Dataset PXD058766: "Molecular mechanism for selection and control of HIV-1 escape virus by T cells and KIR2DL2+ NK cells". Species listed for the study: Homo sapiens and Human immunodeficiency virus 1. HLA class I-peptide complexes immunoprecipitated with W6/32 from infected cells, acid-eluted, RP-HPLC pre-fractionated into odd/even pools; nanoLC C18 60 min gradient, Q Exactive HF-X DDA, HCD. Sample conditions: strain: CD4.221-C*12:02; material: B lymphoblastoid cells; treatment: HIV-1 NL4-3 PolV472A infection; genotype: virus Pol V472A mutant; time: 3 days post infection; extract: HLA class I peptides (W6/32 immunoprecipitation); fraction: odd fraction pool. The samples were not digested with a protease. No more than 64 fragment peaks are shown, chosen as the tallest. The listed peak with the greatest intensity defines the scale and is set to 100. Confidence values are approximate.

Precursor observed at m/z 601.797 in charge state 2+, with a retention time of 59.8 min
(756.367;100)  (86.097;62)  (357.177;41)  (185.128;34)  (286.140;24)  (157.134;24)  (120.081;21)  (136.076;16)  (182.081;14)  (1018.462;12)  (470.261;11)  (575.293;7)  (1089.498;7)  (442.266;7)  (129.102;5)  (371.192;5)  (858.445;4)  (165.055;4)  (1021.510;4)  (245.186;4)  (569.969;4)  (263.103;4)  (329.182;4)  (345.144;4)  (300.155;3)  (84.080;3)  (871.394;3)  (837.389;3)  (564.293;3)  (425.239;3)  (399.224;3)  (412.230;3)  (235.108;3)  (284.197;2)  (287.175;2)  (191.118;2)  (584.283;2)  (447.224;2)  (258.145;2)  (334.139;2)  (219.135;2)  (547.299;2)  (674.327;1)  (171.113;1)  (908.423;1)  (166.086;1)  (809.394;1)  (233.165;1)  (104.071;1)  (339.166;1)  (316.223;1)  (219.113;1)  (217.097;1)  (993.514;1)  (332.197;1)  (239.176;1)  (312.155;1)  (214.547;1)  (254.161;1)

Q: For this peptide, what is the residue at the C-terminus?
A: The residue is tyrosine (Y).

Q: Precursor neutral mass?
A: 1201.579 Da, obtained as 2 × (m/z − 1.00728).

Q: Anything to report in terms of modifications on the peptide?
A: Nope.

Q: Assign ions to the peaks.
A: {"182.081": "y1 +Y", "345.144": "y2 +Y", "756.367": "y6", "871.394": "y7 +D", "1018.462": "y8 +F", "1089.498": "y9 +A", "185.128": "b2 +IA", "332.197": "b3 +F", "447.224": "b4 +D", "858.445": "b8", "1021.510": "b9 +Y", "157.134": "a2", "993.514": "a9", "191.118": "int. AF-28", "219.113": "int. AF", "235.108": "int. AY", "254.161": "int. PR", "263.103": "int. FD", "334.139": "int. AFD", "412.230": "int. PRSA", "575.293": "int. PRSAY", "86.097": "L/I immonium", "120.081": "F immonium", "136.076": "Y immonium"}

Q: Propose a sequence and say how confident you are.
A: IAFDPRSAYY
Confidence in the match: 0.99

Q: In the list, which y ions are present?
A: y1, y2, y6, y7, y8 and y9.

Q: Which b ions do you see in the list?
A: b2, b3, b4, b8 and b9.